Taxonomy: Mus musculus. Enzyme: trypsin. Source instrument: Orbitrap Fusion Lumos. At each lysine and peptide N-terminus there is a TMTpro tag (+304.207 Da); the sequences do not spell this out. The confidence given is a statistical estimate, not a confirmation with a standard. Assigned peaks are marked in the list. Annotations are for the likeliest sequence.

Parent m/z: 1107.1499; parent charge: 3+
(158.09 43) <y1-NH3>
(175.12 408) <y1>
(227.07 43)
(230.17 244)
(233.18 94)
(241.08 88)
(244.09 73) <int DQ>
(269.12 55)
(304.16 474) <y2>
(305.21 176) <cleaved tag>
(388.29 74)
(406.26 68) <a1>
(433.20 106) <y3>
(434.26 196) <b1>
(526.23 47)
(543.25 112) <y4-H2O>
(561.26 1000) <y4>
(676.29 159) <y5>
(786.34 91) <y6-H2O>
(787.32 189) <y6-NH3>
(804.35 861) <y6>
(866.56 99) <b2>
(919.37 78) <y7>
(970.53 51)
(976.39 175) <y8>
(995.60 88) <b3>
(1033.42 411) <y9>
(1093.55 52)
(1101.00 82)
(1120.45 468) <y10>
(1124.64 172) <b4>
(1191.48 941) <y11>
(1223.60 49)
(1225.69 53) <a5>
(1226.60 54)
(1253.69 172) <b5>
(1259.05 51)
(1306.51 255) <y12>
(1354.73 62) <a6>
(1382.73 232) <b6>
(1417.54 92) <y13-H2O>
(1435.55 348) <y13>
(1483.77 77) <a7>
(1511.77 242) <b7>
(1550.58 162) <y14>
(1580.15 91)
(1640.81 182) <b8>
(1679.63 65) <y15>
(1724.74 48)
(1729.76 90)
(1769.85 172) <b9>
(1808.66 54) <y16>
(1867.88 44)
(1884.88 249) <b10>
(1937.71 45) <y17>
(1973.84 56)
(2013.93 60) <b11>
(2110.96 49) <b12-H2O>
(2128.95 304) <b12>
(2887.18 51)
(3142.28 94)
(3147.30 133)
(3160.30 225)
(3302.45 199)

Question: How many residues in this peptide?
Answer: It contains 23 residues.

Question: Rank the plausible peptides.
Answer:
* EKEEEEEEEDEDASGGDQDQEER, very high

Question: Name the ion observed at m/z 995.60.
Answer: Ion: b3. m/z: 995.60. Corresponds to the first 3 residues (EKE), charge 1+.

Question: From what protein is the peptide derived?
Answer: Double-strand-break repair protein rad21 homolog (Rad21, Q61550), residues 536 to 558.

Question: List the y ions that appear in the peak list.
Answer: y1, y2, y3, y4, y5, y6, y7, y8, y9, y10, y11, y12, y13, y14, y15, y16 and y17.